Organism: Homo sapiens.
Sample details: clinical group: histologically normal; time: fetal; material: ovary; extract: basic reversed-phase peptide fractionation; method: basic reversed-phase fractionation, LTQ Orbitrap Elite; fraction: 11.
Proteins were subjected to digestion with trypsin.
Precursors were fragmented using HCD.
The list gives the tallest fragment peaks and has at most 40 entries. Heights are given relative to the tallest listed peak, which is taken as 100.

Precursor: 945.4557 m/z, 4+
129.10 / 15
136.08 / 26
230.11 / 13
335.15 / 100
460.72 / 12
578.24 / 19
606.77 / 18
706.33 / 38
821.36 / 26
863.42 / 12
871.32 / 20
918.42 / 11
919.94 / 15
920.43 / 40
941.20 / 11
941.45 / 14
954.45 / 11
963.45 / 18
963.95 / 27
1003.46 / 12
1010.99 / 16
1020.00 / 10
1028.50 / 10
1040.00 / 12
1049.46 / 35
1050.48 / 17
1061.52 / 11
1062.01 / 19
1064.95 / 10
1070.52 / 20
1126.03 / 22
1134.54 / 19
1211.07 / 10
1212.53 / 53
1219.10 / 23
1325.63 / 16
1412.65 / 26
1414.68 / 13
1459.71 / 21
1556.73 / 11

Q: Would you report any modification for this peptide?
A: Modified: yes (carbamylation on the N-terminus and carbamidomethylation on C31).

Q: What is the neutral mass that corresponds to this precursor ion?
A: Take the m/z, subtract 1.00728, multiply what remains by 4, and you get 3777.794 Da.

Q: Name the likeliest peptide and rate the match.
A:
#1 (carb)-ATTEDRNTALETLHQNSITQVSIYEVDKQDC(cam)R (prob. 99%)

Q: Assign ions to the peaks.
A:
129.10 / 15 [?]
136.08 / 26 [imm Y]
230.11 / 13 [internal TQ]
335.15 / 100 [y2]
460.72 / 12 [y7^2+]
578.24 / 19 [y4]
606.77 / 18 [y9^2+]
706.33 / 38 [y5]
821.36 / 26 [y6]
863.42 / 12 [?]
871.32 / 20 [?]
918.42 / 11 [?]
919.94 / 15 [b16^2+]
920.43 / 40 [y7]
941.20 / 11 [prec-NH3^4+]
941.45 / 14 [prec-NH3^4+ M+1]
954.45 / 11 [b17-H2O^2+]
963.45 / 18 [b17^2+]
963.95 / 27 [b17^2+ M+1]
1003.46 / 12 [b9]
1010.99 / 16 [b18-H2O^2+]
1020.00 / 10 [b18^2+]
1028.50 / 10 [?]
1040.00 / 12 [?]
1049.46 / 35 [y8]
1050.48 / 17 [?]
1061.52 / 11 [b19-H2O^2+]
1062.01 / 19 [b19-NH3^2+]
1064.95 / 10 [?]
1070.52 / 20 [b19^2+]
1126.03 / 22 [b20-NH3^2+]
1134.54 / 19 [b20^2+]
1211.07 / 10 [?]
1212.53 / 53 [y9]
1219.10 / 23 [b22-NH3^2+]
1325.63 / 16 [y10]
1412.65 / 26 [y11]
1414.68 / 13 [?]
1459.71 / 21 [b13]
1556.73 / 11 [?]

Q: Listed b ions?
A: b9, b13, b16, b17, b18, b19 and b20.

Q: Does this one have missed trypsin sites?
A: Missed cleavages: 2; C-terminal to R6 and K28.